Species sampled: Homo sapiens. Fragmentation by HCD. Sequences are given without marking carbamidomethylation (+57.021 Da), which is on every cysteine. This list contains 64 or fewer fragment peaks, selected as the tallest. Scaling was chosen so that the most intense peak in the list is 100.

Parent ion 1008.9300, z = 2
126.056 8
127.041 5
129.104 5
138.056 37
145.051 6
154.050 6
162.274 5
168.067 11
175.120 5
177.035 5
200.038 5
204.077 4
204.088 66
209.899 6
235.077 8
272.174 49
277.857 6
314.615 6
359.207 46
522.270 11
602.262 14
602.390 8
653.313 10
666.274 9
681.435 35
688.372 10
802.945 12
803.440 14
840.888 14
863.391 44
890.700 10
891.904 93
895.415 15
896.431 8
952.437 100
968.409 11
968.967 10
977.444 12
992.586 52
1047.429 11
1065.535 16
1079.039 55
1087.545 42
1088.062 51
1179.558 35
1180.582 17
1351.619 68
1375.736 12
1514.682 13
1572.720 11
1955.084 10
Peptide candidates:
1. SM(+15.99)GPGGYGDNLGGGQMYSPR	very high, 99%
Modifications: oxidation on M2
Molecular formula: C83H125N25O30S2
Backbone bonds with an ion: 12 of 19
Explained peaks: 175.120 y1+, 272.174 y2+, 359.207 y3+, 522.270 y4+, 653.313 y5+, 895.415 y8+, 952.437 y9+, 1179.558 y11+, 1351.619 y13+, 1514.682 y14+, 863.391 y17++, 891.904 y18++, 235.077 b2+, 602.262 b7-CH4SO+, 1047.429 b11-H2O+